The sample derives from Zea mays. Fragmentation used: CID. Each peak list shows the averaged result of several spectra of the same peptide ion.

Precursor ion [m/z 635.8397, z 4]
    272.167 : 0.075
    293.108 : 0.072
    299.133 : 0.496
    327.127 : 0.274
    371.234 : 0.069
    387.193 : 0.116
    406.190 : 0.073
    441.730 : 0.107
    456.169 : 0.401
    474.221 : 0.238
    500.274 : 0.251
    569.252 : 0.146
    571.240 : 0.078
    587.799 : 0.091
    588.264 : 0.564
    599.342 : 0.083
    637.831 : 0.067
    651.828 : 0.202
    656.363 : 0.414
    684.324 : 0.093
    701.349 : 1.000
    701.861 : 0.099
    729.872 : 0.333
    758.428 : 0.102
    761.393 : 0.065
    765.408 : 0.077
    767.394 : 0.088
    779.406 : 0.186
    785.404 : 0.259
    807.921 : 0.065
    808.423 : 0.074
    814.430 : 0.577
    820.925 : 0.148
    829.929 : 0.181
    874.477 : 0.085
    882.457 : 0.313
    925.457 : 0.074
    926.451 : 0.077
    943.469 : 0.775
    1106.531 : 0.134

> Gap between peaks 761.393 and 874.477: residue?
The gap equals 113.084 and corresponds to leucine or isoleucine (L/I), which has a residue mass of 113.084.

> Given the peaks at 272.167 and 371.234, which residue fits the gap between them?
The difference is 99.067, which corresponds to valine (V), residue mass 99.068.

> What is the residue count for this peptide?
It contains 22 residues.

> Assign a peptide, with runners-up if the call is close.
#1 LQERPHLHYQVGVTPEGVEVPR (prob. 0.99)

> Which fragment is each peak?
272.167: y2 +PR, 371.234: y3 +V, 500.274: y4 +E, 599.342: y5 +V, 656.363: y6 +G, 785.404: y7 +E, 882.457: y8 +P, 441.730: y8²⁺, 761.393: b6, 874.477: b7 +L, 587.799: b9²⁺ +HY, 651.828: b10²⁺ +Q, 729.872: b12²⁺ +VG, 779.406: b13²⁺ +V, 829.929: b14²⁺ +T, 767.394: y7-H2O, 820.925: b14-H2O²⁺